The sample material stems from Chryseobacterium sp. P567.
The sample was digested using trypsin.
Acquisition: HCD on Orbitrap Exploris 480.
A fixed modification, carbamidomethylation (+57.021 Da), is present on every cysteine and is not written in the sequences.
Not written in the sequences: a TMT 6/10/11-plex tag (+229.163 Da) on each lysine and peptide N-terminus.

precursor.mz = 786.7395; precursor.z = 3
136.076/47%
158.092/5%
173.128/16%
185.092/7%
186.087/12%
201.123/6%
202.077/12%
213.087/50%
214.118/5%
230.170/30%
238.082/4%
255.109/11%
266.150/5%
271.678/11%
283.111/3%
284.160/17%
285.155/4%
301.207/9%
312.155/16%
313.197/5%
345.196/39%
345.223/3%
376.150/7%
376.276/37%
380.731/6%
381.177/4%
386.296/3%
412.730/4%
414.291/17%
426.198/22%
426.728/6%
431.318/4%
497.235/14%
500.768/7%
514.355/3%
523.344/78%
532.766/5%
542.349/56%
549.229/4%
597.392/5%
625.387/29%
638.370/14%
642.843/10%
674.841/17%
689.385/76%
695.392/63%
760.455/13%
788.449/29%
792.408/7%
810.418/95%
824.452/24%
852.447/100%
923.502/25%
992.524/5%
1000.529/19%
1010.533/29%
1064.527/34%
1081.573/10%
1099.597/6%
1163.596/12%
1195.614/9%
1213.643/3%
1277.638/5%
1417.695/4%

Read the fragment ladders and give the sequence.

A precursor at m/z 786.7395 with charge 3+ means a neutral mass of 2357.197 Da.

y ladder, starting at 19.018 for water plus a proton, read from the C-terminus:
y1 376.276: +357.258 = K(+229.16)
y2 523.344: +147.068 = F
y3 638.370: +115.026 = D
y4 695.392: +57.022 = G
y5 810.418: +115.026 = D
y6 923.502: +113.084 = L/I
y7 1010.533: +87.031 = S
y8 1081.573: +71.040 = A
y9 1195.614: +114.041 = N
End of the y ladder to MH+: 1162.59 = an unread stretch

b series | from N-terminus | start H+ (1.007):
b1 301.207: +300.200 = A with the terminal +229.16
b2 414.291: +113.084 = L/I
b3 542.349: +128.058 = Q
b4 689.385: +147.036 = M(+15.99)
b5 852.447: +163.062 = Y
b7 1064.527: +212.080 = a gap, perhaps D + P
b8 1163.596: +99.069 = V
b9 1277.638: +114.042 = N

So far the sequence reads ALQM[Oxidation]Y<gap 212.080>VNASLDGDFK, with masses in place of the unread parts. L is written for L/I.

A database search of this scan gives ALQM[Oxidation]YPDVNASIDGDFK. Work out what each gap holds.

The gap of 212.080 is PD, calculated 212.080.
Total: 2357.198 Da calculated, 2357.197 Da from the precursor.

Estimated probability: 0.99
Marked peaks: 136.076: imm(Y); 158.092: int(NA-CO); 173.128: int(SI-CO); 185.092: int(PD-CO); 186.087: int(NA); 201.123: int(SI); 213.087: int(PD); 214.118: int(VN); 230.170: whole tag; 285.155: int(VNA); 301.207: b1; 312.155: int(PDV); 376.150: int(YPD); 376.276: y1; 386.296: a2; 414.291: b2; 426.198: int(PDVN); 497.235: int(PDVNA); 514.355: a3; 523.344: y2; 542.349: b3; 625.387: b4-CH4SO; 638.370: y3; 689.385: b4; 695.392: y4; 788.449: b5-CH4SO; 792.408: y5-H2O; 810.418: y5; 824.452: a5; 852.447: b5; 923.502: y6; 992.524: y7-H2O; 1000.529: b7-CH4SO; 1010.533: y7; 1064.527: b7; 1081.573: y8; 1099.597: b8-CH4SO; 1163.596: b8; 1195.614: y9; 1213.643: b9-CH4SO; 1277.638: b9; 1417.695: b11-H2O